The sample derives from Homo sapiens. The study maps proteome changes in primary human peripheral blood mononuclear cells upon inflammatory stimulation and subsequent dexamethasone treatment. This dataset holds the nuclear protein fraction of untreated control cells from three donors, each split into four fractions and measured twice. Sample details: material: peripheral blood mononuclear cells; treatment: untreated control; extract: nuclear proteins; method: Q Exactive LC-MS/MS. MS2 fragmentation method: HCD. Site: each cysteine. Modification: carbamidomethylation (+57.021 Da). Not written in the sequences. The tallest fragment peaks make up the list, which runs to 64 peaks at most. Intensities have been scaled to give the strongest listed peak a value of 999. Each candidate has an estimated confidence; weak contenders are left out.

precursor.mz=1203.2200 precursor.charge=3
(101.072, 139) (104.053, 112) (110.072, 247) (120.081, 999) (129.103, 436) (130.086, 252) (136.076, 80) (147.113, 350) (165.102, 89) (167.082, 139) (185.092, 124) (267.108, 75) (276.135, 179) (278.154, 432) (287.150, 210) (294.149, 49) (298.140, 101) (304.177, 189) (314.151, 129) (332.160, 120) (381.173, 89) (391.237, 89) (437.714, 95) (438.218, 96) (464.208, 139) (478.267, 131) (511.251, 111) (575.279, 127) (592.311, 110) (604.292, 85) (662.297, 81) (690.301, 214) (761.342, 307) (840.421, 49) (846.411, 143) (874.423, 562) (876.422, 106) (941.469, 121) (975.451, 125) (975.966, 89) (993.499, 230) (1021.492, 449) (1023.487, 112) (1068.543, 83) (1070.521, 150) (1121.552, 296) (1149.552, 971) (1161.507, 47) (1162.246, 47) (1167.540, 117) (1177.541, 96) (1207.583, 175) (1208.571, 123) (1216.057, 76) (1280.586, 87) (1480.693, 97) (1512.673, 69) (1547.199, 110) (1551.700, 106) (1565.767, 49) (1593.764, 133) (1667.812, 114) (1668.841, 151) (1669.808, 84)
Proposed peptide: FRCPEALFQPCFLGMESCGIHETTFNSIMK
P(correct): 99%
Monoisotopic mass: 3606.6226 Da
Precursor mass error: +4.3 ppm
Bonds covered: 16 of 29
Fragment assignments:
y1	147.113
y2	278.154
y3	391.237
y4	478.267
y5	592.311
y7	840.421
y8	941.469
y9	1070.521
y10	1207.583
y10²⁺	604.292
b2	304.177
b3	464.208
b5	690.301
b6	761.342
b6²⁺	381.173
b7	874.423
b7²⁺	437.714
b8	1021.492
b8²⁺	511.251
b9	1149.552
b9²⁺	575.279
y1-H2O	129.103
y1-NH3	130.086
b2-NH3	287.150
a8	993.499
a9	1121.552
int HE	267.108
int FQ	276.135
int PEA	298.140
imm(Q)	101.072
imm(M)	104.053
imm(H)	110.072
imm(F)	120.081
b7²⁺ isotope	438.218